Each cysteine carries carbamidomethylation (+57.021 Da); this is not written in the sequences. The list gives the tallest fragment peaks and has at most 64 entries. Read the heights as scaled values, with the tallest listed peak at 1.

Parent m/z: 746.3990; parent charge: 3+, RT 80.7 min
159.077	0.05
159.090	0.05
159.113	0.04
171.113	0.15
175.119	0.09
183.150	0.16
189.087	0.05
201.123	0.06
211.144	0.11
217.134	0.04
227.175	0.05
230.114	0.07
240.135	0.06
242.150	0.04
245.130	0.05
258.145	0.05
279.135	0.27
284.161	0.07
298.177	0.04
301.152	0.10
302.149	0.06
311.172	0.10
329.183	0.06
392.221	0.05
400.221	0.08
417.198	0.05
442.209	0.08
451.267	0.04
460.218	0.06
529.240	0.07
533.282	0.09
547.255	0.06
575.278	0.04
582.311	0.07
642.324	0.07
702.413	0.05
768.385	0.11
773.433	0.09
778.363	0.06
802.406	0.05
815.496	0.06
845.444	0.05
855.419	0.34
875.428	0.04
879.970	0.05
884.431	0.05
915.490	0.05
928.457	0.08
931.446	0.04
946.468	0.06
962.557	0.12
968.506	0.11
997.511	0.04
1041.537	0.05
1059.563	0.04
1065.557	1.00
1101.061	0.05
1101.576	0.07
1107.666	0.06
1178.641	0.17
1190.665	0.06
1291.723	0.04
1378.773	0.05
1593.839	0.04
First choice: AVSAAPFGSASILPISWMYIR
How sure: 99%
Alternative assignments: none close
Modified residues: none | Elemental formula: C105H161N25O27S | Cleavages seen: 14 of 20 | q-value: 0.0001 | Taxon: Photorhabdus laumondii | Order not fixed by the main ion series: A1-V2, P6-F7, G8-S11, Y19-I20
Explained peaks:
175.12 → y1
451.27 → y3
582.31 → y4
768.39 → y5
855.42 → y6
968.51 → y7
1065.56 → y8
533.28 → y8 2+
1178.64 → y9
1291.72 → y10
1593.84 → y14
171.11 → b2
258.15 → b3
329.18 → b4
400.22 → b5
946.47 → b11
240.14 → b3-H2O
311.17 → b4-H2O
928.46 → b11-H2O
1041.54 → b12-H2O
159.08 → internal SA
183.15 → internal LP-CO
201.12 → internal SI
211.14 → internal LP
217.13 → internal PF-CO
227.18 → internal IL
230.11 → internal SAA
245.13 → internal PF
298.18 → internal PIS
302.15 → internal PFG
460.22 → internal PFGSA
547.26 → internal PFGSAS
778.36 → internal PISWMY
159.09 → immonium W

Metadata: The sample was sourced from Photorhabdus laumondii. Proteolysis was carried out with trypsin. The measurements were made on Q Exactive.